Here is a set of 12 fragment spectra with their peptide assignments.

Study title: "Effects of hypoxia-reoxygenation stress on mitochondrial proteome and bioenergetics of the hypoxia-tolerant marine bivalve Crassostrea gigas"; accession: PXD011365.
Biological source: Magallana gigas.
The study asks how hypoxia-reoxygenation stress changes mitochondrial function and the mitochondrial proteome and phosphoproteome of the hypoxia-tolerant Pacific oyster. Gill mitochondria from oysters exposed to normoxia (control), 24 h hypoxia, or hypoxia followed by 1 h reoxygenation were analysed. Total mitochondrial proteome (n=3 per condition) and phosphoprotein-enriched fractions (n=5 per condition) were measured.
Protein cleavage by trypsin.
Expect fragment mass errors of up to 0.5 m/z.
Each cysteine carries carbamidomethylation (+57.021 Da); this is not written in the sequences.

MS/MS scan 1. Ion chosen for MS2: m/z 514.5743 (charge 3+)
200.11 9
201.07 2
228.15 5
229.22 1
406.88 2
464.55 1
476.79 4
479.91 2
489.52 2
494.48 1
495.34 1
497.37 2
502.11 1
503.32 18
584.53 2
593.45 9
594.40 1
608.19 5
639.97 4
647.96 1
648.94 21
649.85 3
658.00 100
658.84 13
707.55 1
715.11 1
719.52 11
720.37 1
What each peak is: 406.88: y7++ | 593.45: y10++ +EED | 658.00: y11++ +E | 476.79: y12+++ +I | 228.15: b2+ +NI | 648.94: y11-H2O++ | 200.11: a2+
Best hit: NIEEEDSHEKPSK
Conf.: good
Could also be: none
PTMs: none
Matched intensity: 67%
Backbone bonds with an ion: 4 of 12
Order not fixed by the main ion series: E4-D6, S7-K13

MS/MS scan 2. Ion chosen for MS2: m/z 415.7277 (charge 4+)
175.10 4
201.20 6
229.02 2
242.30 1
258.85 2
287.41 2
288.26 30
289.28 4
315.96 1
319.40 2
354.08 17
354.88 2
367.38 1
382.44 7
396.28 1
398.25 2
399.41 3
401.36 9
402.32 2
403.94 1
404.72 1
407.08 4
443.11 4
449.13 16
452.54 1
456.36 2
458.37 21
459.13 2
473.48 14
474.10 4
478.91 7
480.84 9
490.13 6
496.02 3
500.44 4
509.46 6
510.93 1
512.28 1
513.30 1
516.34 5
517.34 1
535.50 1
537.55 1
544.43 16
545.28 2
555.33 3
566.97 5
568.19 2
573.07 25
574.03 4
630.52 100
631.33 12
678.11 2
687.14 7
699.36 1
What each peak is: 175.10: y1+ +R | 288.26: y2+ +L | 401.36: y3+ +I | 201.20: y3++ | 516.34: y4+ +D | 478.91: b8++ | 544.43: b9++ +M | 573.07: b10++ +G | 630.52: b11++ +D | 458.37: b12+++ +I | 555.33: y5-H2O+ | 402.32: y3+ iso1 | 517.34: y4+ iso1
Best hit: YKEVVHLSMGDILR
Conf.: firm
Could also be: none
PTMs: none
Matched intensity: 58%
Backbone bonds with an ion: 6 of 13
Order not fixed by the main ion series: Y1-S8

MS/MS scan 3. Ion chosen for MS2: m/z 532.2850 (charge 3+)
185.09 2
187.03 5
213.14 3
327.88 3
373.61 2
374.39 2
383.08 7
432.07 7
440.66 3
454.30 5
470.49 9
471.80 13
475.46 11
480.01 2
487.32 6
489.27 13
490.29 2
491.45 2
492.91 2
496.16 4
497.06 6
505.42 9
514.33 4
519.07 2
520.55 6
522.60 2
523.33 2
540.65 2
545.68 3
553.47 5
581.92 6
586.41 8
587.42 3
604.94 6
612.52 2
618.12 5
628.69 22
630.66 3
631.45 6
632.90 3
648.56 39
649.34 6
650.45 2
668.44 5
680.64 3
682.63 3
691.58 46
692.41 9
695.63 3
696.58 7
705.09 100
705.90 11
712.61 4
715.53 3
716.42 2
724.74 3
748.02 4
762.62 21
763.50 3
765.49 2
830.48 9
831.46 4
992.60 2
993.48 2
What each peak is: 487.32: y4+ | 586.41: y5+ +V | 715.53: y6+ +E | 830.48: y7+ +D | 480.01: y8++ +Q | 604.94: y10++ +HL | 648.56: y11++ +S | 705.09: y12++ +I | 762.62: y13++ +D | 187.03: b2+ +AD | 765.49: b7+ | 505.42: b9++ +DE | 668.44: b12++ +VNL | 470.49: y12+++ or y4-NH3+ | 587.42: y5+ iso1 | 716.42: y6+ iso1 | 831.46: y7+ iso1
Best hit: ADISHLQDEVNLLK
Conf.: firm
Could also be: none
PTMs: none
Matched intensity: 46%
Backbone bonds with an ion: 10 of 13
Order not fixed by the main ion series: H5-L6, N11-L12, L13-K14

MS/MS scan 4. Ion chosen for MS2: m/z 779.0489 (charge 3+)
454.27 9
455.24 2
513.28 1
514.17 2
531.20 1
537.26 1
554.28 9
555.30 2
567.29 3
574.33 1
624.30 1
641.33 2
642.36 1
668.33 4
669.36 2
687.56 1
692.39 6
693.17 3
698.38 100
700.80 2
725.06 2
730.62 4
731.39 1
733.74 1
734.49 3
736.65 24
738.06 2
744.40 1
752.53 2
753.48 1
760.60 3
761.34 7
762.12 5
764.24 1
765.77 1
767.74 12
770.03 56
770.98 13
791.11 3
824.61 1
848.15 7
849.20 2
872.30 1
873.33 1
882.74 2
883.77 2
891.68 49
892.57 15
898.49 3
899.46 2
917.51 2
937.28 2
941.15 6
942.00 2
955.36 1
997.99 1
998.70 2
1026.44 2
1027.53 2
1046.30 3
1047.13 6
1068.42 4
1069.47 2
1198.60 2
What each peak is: 791.11: y14++ | 848.15: y15++ +N | 891.68: y16++ +S | 941.15: y17++ +V | 736.65: y20+++ +DPN | 554.28: b6+ | 555.30: b6+ iso1
Best hit: GADPNVSNNNEQTAVHIAVQTR
Conf.: good
Could also be: none
PTMs: none
Matched intensity: 24%
Backbone bonds with an ion: 5 of 21
Order not fixed by the main ion series: G1-A2, D3-N5, N9-R22

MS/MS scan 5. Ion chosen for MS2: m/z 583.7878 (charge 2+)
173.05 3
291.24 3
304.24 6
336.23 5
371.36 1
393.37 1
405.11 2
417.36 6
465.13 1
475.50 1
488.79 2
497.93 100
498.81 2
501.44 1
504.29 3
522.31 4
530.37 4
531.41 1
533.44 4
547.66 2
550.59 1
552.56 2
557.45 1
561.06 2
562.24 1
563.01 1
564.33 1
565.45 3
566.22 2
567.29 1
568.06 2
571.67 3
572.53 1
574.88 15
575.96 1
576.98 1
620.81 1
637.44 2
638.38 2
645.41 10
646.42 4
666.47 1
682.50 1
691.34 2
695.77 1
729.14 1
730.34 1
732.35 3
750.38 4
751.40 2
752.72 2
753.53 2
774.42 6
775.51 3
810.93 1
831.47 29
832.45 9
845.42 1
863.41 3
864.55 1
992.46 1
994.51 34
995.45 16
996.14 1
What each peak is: 304.24: y2+ +ER | 417.36: y3+ +I | 530.37: y4+ +L | 645.41: y5+ +D | 774.42: y6+ +E | 831.47: y7+ +G | 994.51: y8+ +Y | 497.93: y8++ | 533.44: y9++ +A | 173.05: b2+ +TA | 336.23: b3+ +Y | 522.31: b5+ +GE | 750.38: b7+ +DL | 863.41: b8+ +I | 504.29: b5-H2O+ | 732.35: b7-H2O+ | 574.88: parent-H2O++ | 531.41: y4+ iso1 | 646.42: y5+ iso1 | 751.40: b7+ iso1 | 775.51: y6+ iso1 | 832.45: y7+ iso1 | 864.55: b8+ iso1 | 995.45: y8+ iso1
Best hit: TAYGEDLIER
Conf.: firm
Could also be: none
PTMs: none
Matched intensity: 81%
Backbone bonds with an ion: 8 of 9
Order not fixed by the main ion series: E9-R10

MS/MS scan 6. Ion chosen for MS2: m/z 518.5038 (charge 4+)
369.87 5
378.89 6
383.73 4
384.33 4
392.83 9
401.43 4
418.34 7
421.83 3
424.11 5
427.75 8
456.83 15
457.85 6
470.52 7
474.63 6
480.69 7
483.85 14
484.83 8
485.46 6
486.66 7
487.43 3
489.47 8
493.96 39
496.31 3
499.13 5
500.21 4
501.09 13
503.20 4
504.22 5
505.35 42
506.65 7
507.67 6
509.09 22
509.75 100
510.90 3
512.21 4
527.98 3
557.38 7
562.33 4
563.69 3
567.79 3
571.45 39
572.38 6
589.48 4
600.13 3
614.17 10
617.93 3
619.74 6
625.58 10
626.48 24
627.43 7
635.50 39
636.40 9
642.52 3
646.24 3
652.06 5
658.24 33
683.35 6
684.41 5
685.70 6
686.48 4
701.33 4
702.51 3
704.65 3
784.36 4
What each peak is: 571.45: y10++ | 635.50: y11++ +Q | 658.24: y19+++ | 614.17: b7+ | 509.09: b11++ | 626.48: y11-H2O++ | 456.83: b10-H2O++
Best hit: VPSSGADSTQSDTHTEKPVK
Conf.: firm
Could also be: none
PTMs: none
Matched intensity: 28%
Backbone bonds with an ion: 5 of 19
Order not fixed by the main ion series: P2-D7, S8-T9, D12-K20

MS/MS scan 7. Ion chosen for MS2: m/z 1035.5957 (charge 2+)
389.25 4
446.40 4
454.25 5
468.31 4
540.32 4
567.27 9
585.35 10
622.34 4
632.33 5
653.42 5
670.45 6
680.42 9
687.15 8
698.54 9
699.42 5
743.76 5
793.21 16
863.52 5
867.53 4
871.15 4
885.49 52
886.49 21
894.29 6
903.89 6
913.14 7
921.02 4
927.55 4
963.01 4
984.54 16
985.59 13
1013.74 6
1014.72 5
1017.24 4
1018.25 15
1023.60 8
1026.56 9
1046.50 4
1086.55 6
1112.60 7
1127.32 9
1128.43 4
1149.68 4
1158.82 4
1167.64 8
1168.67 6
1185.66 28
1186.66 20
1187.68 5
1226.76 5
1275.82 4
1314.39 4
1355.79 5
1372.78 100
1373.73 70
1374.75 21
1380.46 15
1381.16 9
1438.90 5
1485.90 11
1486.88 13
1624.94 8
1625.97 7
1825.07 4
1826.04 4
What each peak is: 446.40: y4+ | 632.33: y6+ +AD | 885.49: y9+ +PGV | 984.54: y10+ +V | 1112.60: y11+ +K | 1275.82: y12+ +Y | 1372.78: y13+ +P | 687.15: y13++ | 1485.90: y14+ +L | 793.21: y15++ +V | 585.35: b6+ | 698.54: b7+ +L | 1086.55: b10+ +PYK | 1185.66: b11+ +V | 1438.90: b14+ +PGV | 1624.94: b16+ +AD | 863.52: b17++ +T | 1825.07: b18+ +V | 867.53: y9-H2O+ | 1355.79: y13-NH3+ | 468.31: b5-H2O+ | 567.27: b6-H2O+ | 680.42: b7-H2O+ | 1167.64: b11-H2O+ | 670.45: a7+ | 1026.56: parent-H2O++ | 699.42: b7+ iso1 | 886.49: y9+ iso1 | 1186.66: b11+ iso1 | 1373.73: y13+ iso1 | 1625.97: b16+ iso1 | 1826.04: b18+ iso1
Best hit: GLLSDVLPYKVPGVADTVVK
Conf.: firm
Could also be: none
PTMs: none
Matched intensity: 69%
Backbone bonds with an ion: 11 of 19
Order not fixed by the main ion series: G1-D5, P12-V14, A15-D16, V19-K20

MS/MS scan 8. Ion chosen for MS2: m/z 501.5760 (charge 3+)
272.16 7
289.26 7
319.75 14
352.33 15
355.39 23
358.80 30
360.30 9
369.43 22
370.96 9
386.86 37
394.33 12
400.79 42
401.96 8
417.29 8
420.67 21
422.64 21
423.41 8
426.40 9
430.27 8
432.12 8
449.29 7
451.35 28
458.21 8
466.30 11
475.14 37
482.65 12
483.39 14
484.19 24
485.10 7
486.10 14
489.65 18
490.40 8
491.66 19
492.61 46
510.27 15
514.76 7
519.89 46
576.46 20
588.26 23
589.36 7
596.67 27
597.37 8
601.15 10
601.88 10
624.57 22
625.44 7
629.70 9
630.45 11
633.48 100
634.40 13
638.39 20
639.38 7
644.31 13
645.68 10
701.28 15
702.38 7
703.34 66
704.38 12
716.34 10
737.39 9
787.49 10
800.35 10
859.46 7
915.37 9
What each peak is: 360.30: y3+ +VNK | 475.14: y4+ +D | 588.26: y5+ +L | 703.34: y6+ +D | 352.33: y6++ | 859.46: y8+ +GV | 430.27: y8++ | 510.27: y9++ +C | 484.19: b5+ | 644.31: b6+ +C | 701.28: b7+ +G | 800.35: b8+ +V | 400.79: b8++ | 915.37: b9+ +D | 514.76: b10++ +L | 449.29: b9-H2O++ | 458.21: b9++ or y4-NH3+ | 485.10: b5+ iso1 | 589.36: y5+ iso1 | 702.38: b7+ iso1 | 704.38: y6+ iso1
Best hit: GPESLCGVDLDVNK
Conf.: firm
Could also be: none
PTMs: only the fixed ones
Matched intensity: 31%
Backbone bonds with an ion: 7 of 13
Order not fixed by the main ion series: G1-L5, V12-K14

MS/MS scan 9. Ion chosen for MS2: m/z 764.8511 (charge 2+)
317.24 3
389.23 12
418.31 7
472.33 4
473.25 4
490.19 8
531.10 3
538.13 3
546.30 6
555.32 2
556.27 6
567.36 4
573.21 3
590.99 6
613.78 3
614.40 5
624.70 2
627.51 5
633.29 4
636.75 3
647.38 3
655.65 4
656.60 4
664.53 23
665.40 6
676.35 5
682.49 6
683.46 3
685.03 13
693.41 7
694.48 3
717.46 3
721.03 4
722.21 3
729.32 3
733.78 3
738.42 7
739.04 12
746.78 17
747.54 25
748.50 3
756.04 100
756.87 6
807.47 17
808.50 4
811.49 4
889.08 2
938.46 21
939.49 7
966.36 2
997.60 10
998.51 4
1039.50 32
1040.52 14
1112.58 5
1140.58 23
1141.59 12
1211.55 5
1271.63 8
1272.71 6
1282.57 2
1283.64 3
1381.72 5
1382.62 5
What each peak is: 418.31: y4+ | 546.30: y5+ +Q | 693.41: y6+ +F | 807.47: y7+ +N | 938.46: y8+ +M | 1039.50: y9+ +T | 1140.58: y10+ +T | 1271.63: y11+ +M | 685.03: y12++ +P | 389.23: b3+ +CPM | 490.19: b4+ +T | 1382.62: b12+ | 472.33: b4-H2O+ | 573.21: b5-H2O+ | 966.36: b8-NH3+ | 756.04: parent-H2O++ | 694.48: y6+ iso1 | 808.50: y7+ iso1 | 939.49: y8+ iso1 | 1040.52: y9+ iso1 | 1141.59: y10+ iso1 | 1272.71: y11+ iso1
Best hit: CPMTTMNFQSLAK
Conf.: firm
Could also be: none
PTMs: only the fixed ones
Matched intensity: 58%
Backbone bonds with an ion: 10 of 12
Order not fixed by the main ion series: S10-A12

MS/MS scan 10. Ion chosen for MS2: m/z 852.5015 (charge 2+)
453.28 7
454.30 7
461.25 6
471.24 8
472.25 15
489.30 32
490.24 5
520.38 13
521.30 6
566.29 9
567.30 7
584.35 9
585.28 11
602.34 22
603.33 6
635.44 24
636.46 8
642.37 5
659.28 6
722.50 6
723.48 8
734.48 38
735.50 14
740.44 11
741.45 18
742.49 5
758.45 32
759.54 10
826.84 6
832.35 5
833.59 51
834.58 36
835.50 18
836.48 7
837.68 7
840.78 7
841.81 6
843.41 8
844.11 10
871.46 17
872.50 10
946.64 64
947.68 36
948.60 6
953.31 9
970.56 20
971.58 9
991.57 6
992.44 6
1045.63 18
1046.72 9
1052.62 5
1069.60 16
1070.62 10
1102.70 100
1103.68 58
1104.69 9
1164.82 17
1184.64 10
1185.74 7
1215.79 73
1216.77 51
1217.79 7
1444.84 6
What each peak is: 520.38: y4+ | 635.44: y5+ +D | 734.48: y6+ +V | 833.59: y7+ +V | 946.64: y8+ +L | 1045.63: y9+ +V | 1102.70: y10+ +G | 1215.79: y11+ +I | 489.30: b5+ | 602.34: b6+ +I | 659.28: b7+ +G | 758.45: b8+ +V | 871.46: b9+ +L | 970.56: b10+ +V | 1069.60: b11+ +V | 1184.64: b12+ +D | 1444.84: b14+ +FI | 471.24: b5-H2O+ | 472.25: b5-NH3+ | 584.35: b6-H2O+ | 585.28: b6-NH3+ | 642.37: b7-NH3+ | 740.44: b8-H2O+ | 741.45: b8-NH3+ | 1052.62: b11-NH3+ | 461.25: a5+ | 843.41: parent-H2O++ | 490.24: b5+ iso1 | 521.30: y4+ iso1 | 603.33: b6+ iso1 | 636.46: y5+ iso1 | 735.50: y6+ iso1 | 742.49: b8-NH3+ iso1 | 759.54: b8+ iso1 | 872.50: b9+ iso1 | 947.68: y8+ iso1 | 971.58: b10+ iso1 | 1046.72: y9+ iso1 | 1070.62: b11+ iso1 | 1103.68: y10+ iso1 | 1185.74: b12+ iso1 | 1216.77: y11+ iso1
Best hit: SSSNIIGVLVVDFILK
Conf.: firm
Could also be: none
PTMs: none
Matched intensity: 81%
Backbone bonds with an ion: 9 of 15
Order not fixed by the main ion series: S1-I5, F13-I14, L15-K16

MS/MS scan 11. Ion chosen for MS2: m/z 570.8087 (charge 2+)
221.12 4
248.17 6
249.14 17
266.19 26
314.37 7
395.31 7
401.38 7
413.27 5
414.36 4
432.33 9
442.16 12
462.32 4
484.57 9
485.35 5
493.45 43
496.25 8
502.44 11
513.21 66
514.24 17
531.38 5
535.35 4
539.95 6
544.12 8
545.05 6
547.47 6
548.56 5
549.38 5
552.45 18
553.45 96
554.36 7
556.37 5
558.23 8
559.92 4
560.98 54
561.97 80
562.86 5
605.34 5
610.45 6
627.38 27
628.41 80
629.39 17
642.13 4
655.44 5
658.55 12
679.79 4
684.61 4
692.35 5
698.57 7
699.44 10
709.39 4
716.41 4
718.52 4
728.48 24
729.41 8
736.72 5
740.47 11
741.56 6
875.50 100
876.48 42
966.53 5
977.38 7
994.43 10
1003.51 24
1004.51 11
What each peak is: 401.38: y3+ +LIR | 627.38: y5+ +PE | 728.48: y6+ +T | 875.50: y7+ +F | 1003.51: y8+ +Q | 502.44: y8++ | 266.19: b2+ +HQ | 413.27: b3+ +F | 740.47: b6+ +TPE | 966.53: b8+ +LI | 610.45: y5-NH3+ | 493.45: y8-H2O++ | 248.17: b2-H2O+ | 249.14: b2-NH3+ | 395.31: b3-H2O+ | 496.25: b4-H2O+ | 561.97: parent-H2O++ | 729.41: y6+ iso1 | 741.56: b6+ iso1 | 876.48: y7+ iso1 | 1004.51: y8+ iso1
Best hit: HQFTPELIR
Conf.: firm
Could also be: none
PTMs: none
Matched intensity: 46%
Backbone bonds with an ion: 6 of 8
Order not fixed by the main ion series: P5-E6

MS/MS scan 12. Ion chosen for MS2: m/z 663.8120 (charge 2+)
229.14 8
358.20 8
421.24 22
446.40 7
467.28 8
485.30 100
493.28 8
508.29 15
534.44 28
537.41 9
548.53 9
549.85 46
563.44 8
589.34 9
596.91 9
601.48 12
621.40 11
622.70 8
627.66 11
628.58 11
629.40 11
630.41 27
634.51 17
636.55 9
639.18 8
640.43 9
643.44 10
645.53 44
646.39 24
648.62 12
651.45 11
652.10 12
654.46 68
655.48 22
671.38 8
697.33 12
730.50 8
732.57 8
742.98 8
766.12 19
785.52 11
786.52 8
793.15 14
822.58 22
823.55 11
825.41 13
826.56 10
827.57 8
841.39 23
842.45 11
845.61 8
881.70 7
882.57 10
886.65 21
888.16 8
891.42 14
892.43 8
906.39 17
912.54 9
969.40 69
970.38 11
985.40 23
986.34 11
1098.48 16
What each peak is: 421.24: y3+ +CNK | 697.33: y5+ +YI | 825.41: y6+ +Q | 985.40: y7+ +C | 493.28: y7++ | 1098.48: y8+ +I | 549.85: y8++ | 229.14: b2+ +VE | 630.41: b5+ +ICQ | 906.39: b7+ +YI | 654.46: parent-H2O++ | 986.34: y7+ iso1
Best hit: VEICQYICNK
Conf.: firm
Could also be: none
PTMs: only the fixed ones
Matched intensity: 26%
Backbone bonds with an ion: 5 of 9
Order not fixed by the main ion series: V1-E2, Y6-I7, C8-K10